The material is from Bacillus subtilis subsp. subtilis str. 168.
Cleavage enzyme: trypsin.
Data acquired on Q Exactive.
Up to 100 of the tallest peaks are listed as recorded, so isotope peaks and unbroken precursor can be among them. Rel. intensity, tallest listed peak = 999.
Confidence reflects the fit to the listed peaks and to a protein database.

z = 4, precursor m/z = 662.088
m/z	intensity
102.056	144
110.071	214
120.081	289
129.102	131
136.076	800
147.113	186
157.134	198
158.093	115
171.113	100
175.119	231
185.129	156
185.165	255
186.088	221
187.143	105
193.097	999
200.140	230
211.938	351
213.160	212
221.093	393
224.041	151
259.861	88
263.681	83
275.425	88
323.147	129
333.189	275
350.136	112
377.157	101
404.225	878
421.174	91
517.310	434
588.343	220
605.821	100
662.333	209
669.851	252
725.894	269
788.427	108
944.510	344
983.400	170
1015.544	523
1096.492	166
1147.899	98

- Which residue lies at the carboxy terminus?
  R, arginine.

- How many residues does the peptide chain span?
  Its length is 27 residues.

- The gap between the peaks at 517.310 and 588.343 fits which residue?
  The observed gap, 71.033, agrees with the residue mass of alanine (A), 71.037.

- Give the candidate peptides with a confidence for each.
  GYEAGQYDVIVIGAGHAGVEAALASAR
Conf.: 99%

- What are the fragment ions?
  - 102.06: immonium E
- 110.07: immonium H
- 136.08: immonium Y
- 157.13: internal-AL-CO
- 158.09: y1-NH3
- 171.11: internal-IG
- 175.12: y1
- 185.13: internal-AL
- 185.17: internal-VI-CO
- 186.09: internal-GQ
- 193.10: a2
- 213.16: internal-VI
- 221.09: b2
- 323.15: internal-GAGH
- 333.19: y3
- 350.14: b3
- 404.23: y4
- 421.17: b4
- 517.31: y5
- 588.34: y6
- 725.89: y16(2+)
- 788.43: y8
- 944.51: y10
- 983.40: b9
- 1015.54: y11
- 1096.49: b10

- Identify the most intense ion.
  Identity of m/z 193.097: a2 - the first 2 residues (GY), charge 1+, minus CO.

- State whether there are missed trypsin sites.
  Count: 0.

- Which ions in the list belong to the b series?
  b2, b3, b4, b9 and b10.

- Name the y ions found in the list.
  y1, y3, y4, y5, y6, y8, y10, y11 and y16.